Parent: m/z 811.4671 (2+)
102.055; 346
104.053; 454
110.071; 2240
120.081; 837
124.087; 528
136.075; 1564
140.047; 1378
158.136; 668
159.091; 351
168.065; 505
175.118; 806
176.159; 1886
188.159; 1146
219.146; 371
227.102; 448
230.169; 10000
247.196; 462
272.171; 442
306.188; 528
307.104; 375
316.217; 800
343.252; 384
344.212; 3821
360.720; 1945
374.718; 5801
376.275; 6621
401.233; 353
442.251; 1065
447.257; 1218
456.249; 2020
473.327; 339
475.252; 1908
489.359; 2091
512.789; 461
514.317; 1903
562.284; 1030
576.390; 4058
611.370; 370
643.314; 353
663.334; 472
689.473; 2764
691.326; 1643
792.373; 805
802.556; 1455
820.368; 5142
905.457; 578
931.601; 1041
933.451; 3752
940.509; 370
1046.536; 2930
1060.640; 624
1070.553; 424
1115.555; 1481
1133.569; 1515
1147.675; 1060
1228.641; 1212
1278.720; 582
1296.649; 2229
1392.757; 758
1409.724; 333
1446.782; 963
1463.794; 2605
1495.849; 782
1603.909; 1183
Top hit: (tmt)-NMSEEILSIK(tmt)
P(correct): 99%
Mods: a TMT 6/10/11-plex tag on the N-terminus and a TMT 6/10/11-plex tag on K10
Molecular formula: C65[13C]8H126N14[15N]2O22S
Monoisotopic mass: 1620.9162 Da
Matched intensity: 60%
Cleavages seen: 9 of 9
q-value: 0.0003
Protein match: Uncharacterized protein (NEMVEDRAFT_v1g119814, A7SIM9)
Organism: Nematostella vectensis
Order not shown by the fragments: none
What each peak is:
- y(1), 376.275
- y(2), 489.359
- y(3), 576.390
- y(4), 689.473
- y(5), 802.556
- y(6), 931.601
- y(7), 1060.640
- y(8), 1147.675
- y(9), 1278.720
- b(1), 344.212
- b(2), 475.252
- b(3), 562.284
- b(4), 691.326
- b(5), 820.368
- b(6), 933.451
- b(7), 1046.536
- b(8), 1133.569
- b(8)-H2O, 1115.555
- b(9)-H2O, 1228.641
- a(1), 316.217
- a(2), 447.257
- a(4), 663.334
- a(5), 792.373
- a(6), 905.457
- immonium E, 102.055
- immonium M, 104.053
- tag ion, 230.169

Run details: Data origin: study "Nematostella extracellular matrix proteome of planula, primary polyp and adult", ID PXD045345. The sample under study is from Nematostella vectensis. The sample: material: decellularized mesoglea (extracellular matrix). The protease here was trypsin. Spectra were acquired on Q Exactive.